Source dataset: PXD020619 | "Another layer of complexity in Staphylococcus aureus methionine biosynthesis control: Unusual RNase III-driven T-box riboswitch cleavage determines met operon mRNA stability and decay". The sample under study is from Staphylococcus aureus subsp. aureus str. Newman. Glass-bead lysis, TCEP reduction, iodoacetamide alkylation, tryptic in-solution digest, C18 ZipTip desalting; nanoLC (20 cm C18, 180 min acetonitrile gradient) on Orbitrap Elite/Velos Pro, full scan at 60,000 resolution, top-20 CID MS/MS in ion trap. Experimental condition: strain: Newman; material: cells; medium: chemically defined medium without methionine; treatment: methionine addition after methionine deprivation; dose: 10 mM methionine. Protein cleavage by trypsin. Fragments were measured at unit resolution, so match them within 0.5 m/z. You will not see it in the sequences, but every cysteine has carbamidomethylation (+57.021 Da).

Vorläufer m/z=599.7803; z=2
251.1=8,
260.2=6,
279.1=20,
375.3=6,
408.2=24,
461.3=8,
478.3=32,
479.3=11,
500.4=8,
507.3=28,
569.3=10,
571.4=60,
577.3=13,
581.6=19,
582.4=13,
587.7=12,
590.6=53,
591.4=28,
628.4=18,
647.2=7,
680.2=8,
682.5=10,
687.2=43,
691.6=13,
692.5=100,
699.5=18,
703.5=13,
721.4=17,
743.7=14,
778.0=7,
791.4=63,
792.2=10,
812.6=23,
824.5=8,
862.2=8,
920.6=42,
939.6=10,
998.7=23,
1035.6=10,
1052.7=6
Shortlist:
1) YDEVTIYCK[Label:13C(6)15N(2)] (confidence 99%)
Mods: a heavy SILAC label on K9
Precursor mass error: -0.6 ppm
Share of listed intensity explained: 53%
Precursor neutral mass: 1197.546 Da
Stretches of unproven order: T5-I6, Y7-K9
Fragment annotation: a(2) = 251.1 | b(2) = 279.1 | b(3) = 408.2 | y(3)-NH3 = 461.3 | y(3) = 478.3 | y(3) iso1 = 479.3 | b(4) = 507.3 | precursor-H2O(2+) = 590.6 | y(5) = 692.5 | b(6)-H2O = 703.5 | b(6) = 721.4 | y(6) = 791.4 | y(6) iso1 = 792.2 | y(7) = 920.6 | y(8) = 1035.6